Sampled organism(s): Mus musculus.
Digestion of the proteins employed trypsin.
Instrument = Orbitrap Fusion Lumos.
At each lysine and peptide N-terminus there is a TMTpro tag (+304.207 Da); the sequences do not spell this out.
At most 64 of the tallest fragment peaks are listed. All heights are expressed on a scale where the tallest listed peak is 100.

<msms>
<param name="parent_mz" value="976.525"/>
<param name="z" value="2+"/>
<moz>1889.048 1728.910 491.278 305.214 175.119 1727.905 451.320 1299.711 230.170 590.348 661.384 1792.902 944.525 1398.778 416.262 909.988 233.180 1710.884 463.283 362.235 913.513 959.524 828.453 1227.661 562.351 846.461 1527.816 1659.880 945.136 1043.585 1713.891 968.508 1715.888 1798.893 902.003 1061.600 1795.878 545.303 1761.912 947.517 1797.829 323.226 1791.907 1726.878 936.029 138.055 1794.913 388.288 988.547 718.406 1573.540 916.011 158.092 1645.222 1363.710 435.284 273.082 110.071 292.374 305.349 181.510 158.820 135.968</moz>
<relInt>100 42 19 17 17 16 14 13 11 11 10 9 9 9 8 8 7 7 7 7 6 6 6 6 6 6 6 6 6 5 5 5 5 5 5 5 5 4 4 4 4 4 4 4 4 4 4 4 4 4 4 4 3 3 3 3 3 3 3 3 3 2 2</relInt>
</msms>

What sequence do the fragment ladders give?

In neutral form, the 2+ precursor at m/z 976.525 has a mass of 1951.035 Da.

Take water plus a proton (19.018) as the start and read the y series from the C-terminus:
y1 175.119: +156.101 = R
y3 416.262: +241.143 = a mass that would fit L/I + Q
y4 545.303: +129.041 = E
Spacing between the final y ion and MH+: 1406.74 = an unresolved gap

b ions: N-terminus first, starting mass one proton (1.007):
b1 362.235: +361.228 = G with the terminal +304.21
b2 491.278: +129.043 = E
b3 590.348: +99.070 = V
b4 661.384: +71.036 = A
b5 718.406: +57.022 = G
b6 846.461: +128.055 = Q
b7 947.517: +101.056 = T

From b 947.517, y 545.303 and the neutral mass: 460.23 = an unresolved gap

From these steps alone: GEVAGQT{460.23}E{241.143}R.

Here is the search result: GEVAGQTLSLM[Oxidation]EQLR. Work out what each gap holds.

Gap 460.23 -> LSLM[Oxidation] (460.236)
Gap 241.143 -> QL (241.143)
Peptide mass: 1951.037 Da (calculated).

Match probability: 0.99
Labelled peaks: 175.119: y1, 416.262: y3, 545.303: y4, 362.235: b1, 491.278: b2, 590.348: b3, 661.384: b4, 718.406: b5, 846.461: b6, 947.517: b7, 158.092: y1-NH3, 1227.661: y11-CH4SO, 828.453: b6-H2O, 463.283: a2, 562.351: a3, 944.525: parent-CH4SO^2, 305.214: intact tag